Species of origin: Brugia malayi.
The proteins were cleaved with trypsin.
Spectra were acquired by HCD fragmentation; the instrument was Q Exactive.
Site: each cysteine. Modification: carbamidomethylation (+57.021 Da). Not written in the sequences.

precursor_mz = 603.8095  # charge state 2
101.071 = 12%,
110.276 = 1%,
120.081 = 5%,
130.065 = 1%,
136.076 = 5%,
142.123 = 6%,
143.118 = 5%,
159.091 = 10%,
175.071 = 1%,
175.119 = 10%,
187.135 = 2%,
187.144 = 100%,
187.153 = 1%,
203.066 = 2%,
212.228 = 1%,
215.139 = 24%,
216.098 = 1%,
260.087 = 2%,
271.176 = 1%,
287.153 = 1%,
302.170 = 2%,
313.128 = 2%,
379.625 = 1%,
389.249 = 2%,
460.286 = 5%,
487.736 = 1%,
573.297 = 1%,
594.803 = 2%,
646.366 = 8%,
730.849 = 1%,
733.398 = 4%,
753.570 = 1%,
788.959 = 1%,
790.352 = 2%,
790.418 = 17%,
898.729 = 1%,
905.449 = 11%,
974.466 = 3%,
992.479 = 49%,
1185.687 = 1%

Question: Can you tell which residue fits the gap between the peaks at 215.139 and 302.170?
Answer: Spacing 87.031 -> serine (S), residue mass 87.032.

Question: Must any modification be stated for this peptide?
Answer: The answer is no.

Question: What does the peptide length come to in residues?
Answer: Residue count: 11.

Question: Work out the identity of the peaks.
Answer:
  159.091 W immonium
  175.071 internal SD-CO
  175.119 y1+
  187.144 a2+
  203.066 internal SD
  215.139 b2+
  260.087 internal SDG
  271.176 y2-NH3+
  302.170 b3+
  389.249 y3+
  460.286 y4+
  487.736 y9-H2O++
  594.803 parent-H2O++
  646.366 y5+
  733.398 y6+
  790.418 y7+
  905.449 y8+
  974.466 y9-H2O+
  992.479 y9+

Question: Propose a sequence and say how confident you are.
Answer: TLSDGSWATIR
Posterior probability: 99%

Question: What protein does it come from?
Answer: Phosphoglucomutase/phosphomannomutase, C-terminal domain containing protein (A0A5S6PTA1), residues 526 to 536 (shared; other genes: 2).